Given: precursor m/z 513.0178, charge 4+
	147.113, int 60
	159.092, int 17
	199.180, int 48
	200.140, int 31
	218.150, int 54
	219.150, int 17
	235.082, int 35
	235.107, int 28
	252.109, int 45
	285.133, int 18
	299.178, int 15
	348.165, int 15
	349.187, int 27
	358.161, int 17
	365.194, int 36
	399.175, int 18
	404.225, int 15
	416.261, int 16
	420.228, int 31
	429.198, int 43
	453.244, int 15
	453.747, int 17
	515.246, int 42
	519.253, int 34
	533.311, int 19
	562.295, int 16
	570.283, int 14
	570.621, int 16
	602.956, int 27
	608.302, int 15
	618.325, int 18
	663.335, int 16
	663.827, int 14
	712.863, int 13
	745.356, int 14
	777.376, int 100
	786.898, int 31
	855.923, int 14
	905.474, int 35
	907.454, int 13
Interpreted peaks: [(147.113, "y1"), (218.150, "y2"), (349.187, "y3"), (420.228, "y4"), (533.311, "y5"), (777.376, "y7"), (905.474, "y8"), (453.244, "y8++"), (562.295, "y10++"), (663.335, "y12++"), (712.863, "y13++"), (570.283, "y15+++"), (608.302, "y16+++"), (200.140, "y2-H2O"), (907.454, "b16-H2O++"), (199.180, "a2"), (252.109, "NH internal"), (285.133, "HF internal"), (358.161, "DEL internal"), (365.194, "LNH internal"), (399.175, "NHF internal"), (429.198, "DELA internal"), (453.747, "y8++ isotope"), (570.621, "y15+++ isotope")]
Top hit: ILNHFVSDAFKDELAMAK (near certain, 99%)
Molecular formula: C93H145N23O27S | Calculated mass: 2048.0401 Da | Precursor error: +1.0 ppm | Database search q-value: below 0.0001

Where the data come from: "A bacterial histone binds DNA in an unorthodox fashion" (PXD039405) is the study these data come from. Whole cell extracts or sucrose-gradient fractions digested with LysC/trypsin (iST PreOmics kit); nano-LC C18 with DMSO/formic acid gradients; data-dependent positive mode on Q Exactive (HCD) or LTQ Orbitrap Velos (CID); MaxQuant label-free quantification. The sample: organism: Bdellovibrio bacteriovorus; material: cells; extract: whole cell extract; method: Q Exactive, HCD, 120 min gradient. For digestion, trypsin was used. The experiment used HCD for fragmentation.